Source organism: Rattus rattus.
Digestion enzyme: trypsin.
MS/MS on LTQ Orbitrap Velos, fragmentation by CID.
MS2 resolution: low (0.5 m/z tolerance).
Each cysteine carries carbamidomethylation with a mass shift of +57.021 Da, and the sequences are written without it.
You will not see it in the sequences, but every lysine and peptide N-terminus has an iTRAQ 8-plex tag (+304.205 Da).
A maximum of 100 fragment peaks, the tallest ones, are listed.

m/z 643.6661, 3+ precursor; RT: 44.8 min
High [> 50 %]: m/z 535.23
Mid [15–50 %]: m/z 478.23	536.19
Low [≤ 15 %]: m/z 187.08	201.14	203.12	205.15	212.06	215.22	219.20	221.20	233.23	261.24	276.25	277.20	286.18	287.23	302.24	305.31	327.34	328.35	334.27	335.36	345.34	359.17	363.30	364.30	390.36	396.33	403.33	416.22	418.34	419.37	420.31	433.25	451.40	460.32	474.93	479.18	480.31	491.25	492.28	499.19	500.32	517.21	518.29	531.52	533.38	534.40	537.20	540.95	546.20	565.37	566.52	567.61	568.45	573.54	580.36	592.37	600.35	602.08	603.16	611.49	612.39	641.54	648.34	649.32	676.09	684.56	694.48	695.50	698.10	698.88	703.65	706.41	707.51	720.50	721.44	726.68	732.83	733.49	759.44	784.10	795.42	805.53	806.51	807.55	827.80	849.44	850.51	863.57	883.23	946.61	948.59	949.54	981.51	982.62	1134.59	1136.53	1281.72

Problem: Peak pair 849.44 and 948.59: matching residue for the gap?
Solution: Between the peaks lies a gap of 99.15, matching valine (V), for which the residue mass is 99.07.

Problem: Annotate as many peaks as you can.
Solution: 276.25 -> y2+, 363.30 -> y3+, 478.23 -> y4+, 535.23 -> y5+, 648.34 -> y6+, 795.42 -> y7+, 981.51 -> y9+, 491.25 -> y9++, 540.95 -> y10++, 418.34 -> b1+, 533.38 -> b2+, 849.44 -> b5+, 948.59 -> b6+, 1134.59 -> b8+, 1281.72 -> b9+, 641.54 -> b9++, 698.10 -> b10++, 460.32 -> y4-H2O+, 517.21 -> y5-H2O+, 592.37 -> a3+, 364.30 -> y3+ iso1, 419.37 -> b1+ iso1, 479.18 -> y4+ iso1, 534.40 -> b2+ iso1, 536.19 -> y5+ iso1, 649.32 -> y6+ iso1, 850.51 -> b5+ iso1, 949.54 -> b6+ iso1

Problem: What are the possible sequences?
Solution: LDSTQVGEFLGDSTR
Probability correct: 0.99
Could also be: none